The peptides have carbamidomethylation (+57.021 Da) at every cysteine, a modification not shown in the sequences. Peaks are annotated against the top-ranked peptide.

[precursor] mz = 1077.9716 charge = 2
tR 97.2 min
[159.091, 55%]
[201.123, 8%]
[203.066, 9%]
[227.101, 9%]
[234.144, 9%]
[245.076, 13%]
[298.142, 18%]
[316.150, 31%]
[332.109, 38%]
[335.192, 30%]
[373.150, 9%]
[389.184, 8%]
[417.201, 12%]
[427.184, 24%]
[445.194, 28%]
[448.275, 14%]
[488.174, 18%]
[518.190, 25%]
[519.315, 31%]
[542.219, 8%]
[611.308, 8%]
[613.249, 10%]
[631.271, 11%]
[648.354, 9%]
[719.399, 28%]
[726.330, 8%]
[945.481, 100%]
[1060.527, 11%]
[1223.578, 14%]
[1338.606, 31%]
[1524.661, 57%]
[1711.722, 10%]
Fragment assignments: {"234.144": "y2+ +SK", "335.192": "y3+ +T", "448.275": "y4+ +L", "519.315": "y5+ +A", "648.354": "y6+ +E", "719.399": "y7+ +A", "945.481": "y9+ +PE", "1060.527": "y10+ +D", "1223.578": "y11+ +Y", "1338.606": "y12+ +D", "1524.661": "y14+ +GE", "201.123": "b2+ +IS", "316.150": "b3+ +D", "445.194": "b4+ +E", "631.271": "b5+ +W", "298.142": "b3-H2O+", "427.184": "b4-H2O+", "417.201": "a4+", "203.066": "SD internal", "227.101": "PE internal", "245.076": "DE internal", "332.109": "SDE internal", "373.150": "EWG internal", "488.174": "DEWG internal", "518.190": "SDEW internal", "159.091": "imm(W)"}
Rank 1: ISDEWGEDYDPEAEALTSK
Estimated probability: 99%
Share of listed intensity explained: 92%
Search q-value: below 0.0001
Neutral mass: 2153.929 Da
Order not fixed by the main ion series: I1-S2, G6-E7, P11-E12, S18-K19

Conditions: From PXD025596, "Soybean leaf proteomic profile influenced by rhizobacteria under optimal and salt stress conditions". The biological source of the sample is Glycine max. Sample conditions: material: leaf; setting: growth chamber, vermiculite; time: 28 days after planting. Proteolysis: trypsin. Acquisition instrument: Q Exactive HF.